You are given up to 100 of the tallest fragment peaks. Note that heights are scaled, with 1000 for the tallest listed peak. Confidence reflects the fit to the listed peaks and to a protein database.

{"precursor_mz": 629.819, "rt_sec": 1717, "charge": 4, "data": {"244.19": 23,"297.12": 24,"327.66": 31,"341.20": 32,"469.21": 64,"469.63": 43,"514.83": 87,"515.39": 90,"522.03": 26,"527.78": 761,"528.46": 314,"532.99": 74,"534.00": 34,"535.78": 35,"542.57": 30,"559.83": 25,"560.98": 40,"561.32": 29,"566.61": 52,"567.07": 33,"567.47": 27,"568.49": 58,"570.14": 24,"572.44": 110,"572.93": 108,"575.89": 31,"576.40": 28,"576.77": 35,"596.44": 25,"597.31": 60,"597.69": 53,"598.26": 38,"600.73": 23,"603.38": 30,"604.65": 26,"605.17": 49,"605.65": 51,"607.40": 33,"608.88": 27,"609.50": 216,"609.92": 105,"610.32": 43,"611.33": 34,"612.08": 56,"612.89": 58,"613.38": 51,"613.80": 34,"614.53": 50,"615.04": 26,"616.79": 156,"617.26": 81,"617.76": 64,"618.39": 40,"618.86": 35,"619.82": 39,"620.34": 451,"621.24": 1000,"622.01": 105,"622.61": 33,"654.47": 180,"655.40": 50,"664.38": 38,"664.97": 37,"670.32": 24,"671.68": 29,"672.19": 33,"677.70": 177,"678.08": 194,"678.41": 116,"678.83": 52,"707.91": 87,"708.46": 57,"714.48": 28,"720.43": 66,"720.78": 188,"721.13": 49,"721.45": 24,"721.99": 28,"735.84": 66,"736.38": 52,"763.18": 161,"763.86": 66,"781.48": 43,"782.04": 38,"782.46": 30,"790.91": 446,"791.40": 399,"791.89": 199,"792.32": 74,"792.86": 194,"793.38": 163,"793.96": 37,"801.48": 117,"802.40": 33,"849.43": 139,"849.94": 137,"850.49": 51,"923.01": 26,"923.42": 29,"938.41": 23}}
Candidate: QTQQRPTDM(ox)SALN(deam)NLFGPQKPK (0.60); else QTQQRPTDM(ox)SALNN(deam)LFGPQKPK (0.30)
Neutral mass: 2515.247 Da
Assigned peaks, assuming the first:
m/z 244.19: y2
m/z 597.31: y5
m/z 654.47: y6
m/z 801.48: y7
m/z 514.83: y9++
m/z 572.44: y10++
m/z 707.91: y13++
m/z 763.18: y20+++
m/z 790.91: b21+++
m/z 678.41: b12-H2O++
m/z 849.43: b15-H2O++
m/z 655.40: y6 13C
m/z 802.40: y7 13C

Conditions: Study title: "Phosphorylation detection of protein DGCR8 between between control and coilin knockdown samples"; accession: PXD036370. organism=Homo sapiens. SDS-PAGE band of DGCR8 excised, reduced with DTT, alkylated with iodoacetamide, in-gel trypsin digested; nanoLC C18 90 min gradient; Orbitrap Fusion positive mode DDA, Orbitrap MS1, ion trap CID MS/MS. Experimental condition: material: DGCR8 protein gel band; genotype: coilin knockdown; extract: in-gel tryptic digest. The digest was prepared with trypsin. Instrument used: Orbitrap Fusion. Fragmentation used: CID. Fragment tolerance: 0.5 m/z.